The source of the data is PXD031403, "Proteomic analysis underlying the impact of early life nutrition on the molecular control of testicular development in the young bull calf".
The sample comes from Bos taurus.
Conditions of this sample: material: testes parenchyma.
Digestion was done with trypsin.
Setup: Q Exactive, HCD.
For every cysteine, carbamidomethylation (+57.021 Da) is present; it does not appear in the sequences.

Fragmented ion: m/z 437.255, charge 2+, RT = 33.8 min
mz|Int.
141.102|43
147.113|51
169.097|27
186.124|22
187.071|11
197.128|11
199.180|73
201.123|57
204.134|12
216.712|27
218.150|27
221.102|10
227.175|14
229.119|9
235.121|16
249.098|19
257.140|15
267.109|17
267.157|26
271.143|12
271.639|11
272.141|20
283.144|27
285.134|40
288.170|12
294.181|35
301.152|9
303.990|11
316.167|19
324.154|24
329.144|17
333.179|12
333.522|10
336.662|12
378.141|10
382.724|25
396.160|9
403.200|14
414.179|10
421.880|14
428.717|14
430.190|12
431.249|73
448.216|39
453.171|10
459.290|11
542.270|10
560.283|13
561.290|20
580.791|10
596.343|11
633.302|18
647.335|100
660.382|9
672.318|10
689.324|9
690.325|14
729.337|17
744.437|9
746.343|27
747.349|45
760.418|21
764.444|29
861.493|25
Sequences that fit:
1. IIGGSLDAK (98%)
PTMs: none | Theoretical neutral mass: 872.4967 Da | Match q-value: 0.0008 | Order not shown by the fragments: G3-L6
Peaks accounted for: y1 147.11 | y2 218.15 | y3 333.18 | y7 647.34 | y8 760.42 | b2 227.18 | y2-17 201.12 | a2 199.18